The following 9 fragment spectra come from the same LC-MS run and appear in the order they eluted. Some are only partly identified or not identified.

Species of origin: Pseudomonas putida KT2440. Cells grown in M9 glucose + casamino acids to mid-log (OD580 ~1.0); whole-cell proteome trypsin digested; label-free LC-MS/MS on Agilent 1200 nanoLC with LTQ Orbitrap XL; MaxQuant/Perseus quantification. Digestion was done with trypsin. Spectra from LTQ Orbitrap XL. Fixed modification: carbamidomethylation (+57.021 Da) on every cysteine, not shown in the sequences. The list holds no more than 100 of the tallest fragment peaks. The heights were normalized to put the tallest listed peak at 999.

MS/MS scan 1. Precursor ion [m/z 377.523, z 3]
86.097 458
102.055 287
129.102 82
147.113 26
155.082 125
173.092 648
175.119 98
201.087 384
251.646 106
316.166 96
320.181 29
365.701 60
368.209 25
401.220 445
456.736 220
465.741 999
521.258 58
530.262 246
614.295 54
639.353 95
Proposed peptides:
1) AEEAVENGRR, 99%
Order taken from the database: N7-R9
Peak labels:
102.055,immonium E
173.092,a2
175.119,y1
201.087,b2
251.646,y4^2
316.166,y5^2
365.701,y6^2
401.220,y7^2
456.736,y8-H2O^2
465.741,y8^2
521.258,y9-H2O^2
530.262,y9^2
614.295,y5-NH3

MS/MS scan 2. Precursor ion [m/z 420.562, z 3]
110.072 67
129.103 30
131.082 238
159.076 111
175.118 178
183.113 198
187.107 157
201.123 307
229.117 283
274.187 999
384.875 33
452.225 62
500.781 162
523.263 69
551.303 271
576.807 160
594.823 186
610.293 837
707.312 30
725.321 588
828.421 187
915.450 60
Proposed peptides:
1) ASTIRPSGTDVR, 65%
2) ASTLRPSGTDVR, 25%
Peak labels under the best match:
131.082,a2
159.076,b2
175.118,y1
274.187,y2
500.781,y9^2
551.303,y10^2
594.823,y11^2

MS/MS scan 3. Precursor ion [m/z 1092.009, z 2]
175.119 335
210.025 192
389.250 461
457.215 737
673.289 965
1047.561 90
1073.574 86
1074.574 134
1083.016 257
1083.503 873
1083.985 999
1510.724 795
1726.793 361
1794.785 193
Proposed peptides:
1) RANDTDYGLAAGVCTNDITR, 60%
Peak labels:
175.119,y1
389.250,y3
457.215,b4
673.289,b6
1083.503,prec-NH3^2
1510.724,y14
1726.793,y16

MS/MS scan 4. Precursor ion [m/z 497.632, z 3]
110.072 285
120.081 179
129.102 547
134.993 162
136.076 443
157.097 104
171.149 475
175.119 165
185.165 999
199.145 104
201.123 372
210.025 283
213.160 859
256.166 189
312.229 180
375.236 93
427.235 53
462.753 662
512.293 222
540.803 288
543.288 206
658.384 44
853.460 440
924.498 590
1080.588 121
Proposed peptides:
1) LVVVGVAGGNLHSIR, 99%
Order taken from the database: L1-V2, G5-V6, G8-L11, S13-I14
Peak labels:
110.072,immonium H
129.102,internal VG-CO
157.097,internal VG
171.149,internal VV-CO
175.119,y1
185.165,a2
199.145,internal VV
201.123,internal SI
213.160,b2
256.166,internal VVG
312.229,b3
375.236,y3
427.235,y8^2
462.753,y9^2
512.293,y4
540.803,y11^2
853.460,y8
924.498,y9
1080.588,y11

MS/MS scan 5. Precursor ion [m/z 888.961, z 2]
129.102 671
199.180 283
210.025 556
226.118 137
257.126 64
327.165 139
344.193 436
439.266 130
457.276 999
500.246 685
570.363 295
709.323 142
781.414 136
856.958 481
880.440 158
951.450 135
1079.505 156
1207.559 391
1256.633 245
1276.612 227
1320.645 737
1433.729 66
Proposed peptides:
1) TNKIIQQLEAEQM[Oxidation]SK, 50%
2) TNKIIQQIEAEQM[Oxidation]SK, 50%
Peak labels under the best match:
129.102,y1-H2O
257.126,internal QQ
327.165,b3-NH3
344.193,b3
439.266,b4-H2O
457.276,b4
570.363,b5
709.323,y6
781.414,y13^2
856.958,prec-CH4SO^2
880.440,prec-NH3^2
951.450,y8
1079.505,y9
1207.559,y10
1320.645,y11
1433.729,y12

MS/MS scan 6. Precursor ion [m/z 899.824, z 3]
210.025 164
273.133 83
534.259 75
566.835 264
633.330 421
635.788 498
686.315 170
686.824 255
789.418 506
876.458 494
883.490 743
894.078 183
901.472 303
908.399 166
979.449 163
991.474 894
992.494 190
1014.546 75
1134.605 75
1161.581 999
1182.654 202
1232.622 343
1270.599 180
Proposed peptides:
1) GLYPPGSTIKPAVAIAGLDSGVVNASSR, 90%
Order taken from the database: G1-K10, P11-A12, V13-I15, G17-L18, G21-V22, N24-R28
Peak labels:
534.259,y5
633.330,y6
789.418,y8
876.458,y9
991.474,y10
1014.546,b10
1161.581,y12
1182.654,b12
1232.622,y13

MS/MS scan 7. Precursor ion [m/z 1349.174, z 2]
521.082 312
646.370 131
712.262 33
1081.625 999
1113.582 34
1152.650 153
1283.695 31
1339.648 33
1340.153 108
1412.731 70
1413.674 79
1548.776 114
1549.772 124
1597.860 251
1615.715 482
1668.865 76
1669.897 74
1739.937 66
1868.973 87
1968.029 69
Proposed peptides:
1) ANNGDAWVEAAGKEMAPPQISAEVLK with an M+1 precursor, 90%
Order taken from the database: A1-W7, G12-K13, P17-I20, S21-K26
Peak labels:
646.370,y6
712.262,b7-NH3
1081.625,y10
1152.650,y11
1283.695,y12
1339.648,prec-H2O^2
1340.153,prec-NH3^2
1412.731,y13
1597.860,y15
1615.715,b16
1739.937,y17
1868.973,y18
1968.029,y19

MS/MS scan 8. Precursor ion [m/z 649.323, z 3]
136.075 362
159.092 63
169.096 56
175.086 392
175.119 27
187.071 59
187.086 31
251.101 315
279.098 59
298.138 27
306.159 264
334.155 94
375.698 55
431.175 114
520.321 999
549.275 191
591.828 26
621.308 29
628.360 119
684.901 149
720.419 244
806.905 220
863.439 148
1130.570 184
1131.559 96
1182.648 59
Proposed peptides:
1) FWPAEGKPLRFWPEEG, 90%
Order taken from the database: F1-W2, P3-K7, P8-R10, F11-W12, P13-G16
Peak labels:
159.092,immonium W
187.071,y2-H2O
298.138,internal PAE
306.159,a2
334.155,b2
431.175,y4
591.828,b10^2
806.905,y14^2
1130.570,y9
1182.648,b10

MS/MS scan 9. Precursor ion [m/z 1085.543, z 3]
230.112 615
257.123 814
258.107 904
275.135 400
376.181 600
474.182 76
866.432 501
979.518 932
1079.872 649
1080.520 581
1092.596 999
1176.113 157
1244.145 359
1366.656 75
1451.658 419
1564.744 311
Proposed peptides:
1) SQEEFFHTFNALLEGGQQVILTSDRYPK, 90%
Order taken from the database: S1-E4, H7-L12, E14-V19, T22-K28
Peak labels:
230.112,internal QE-CO
257.123,internal QQ
258.107,internal QE
474.182,b4
866.432,y7
979.518,y8
1079.872,prec-NH3^3
1092.596,y9
1244.145,y22^2
1451.658,b12
1564.744,b13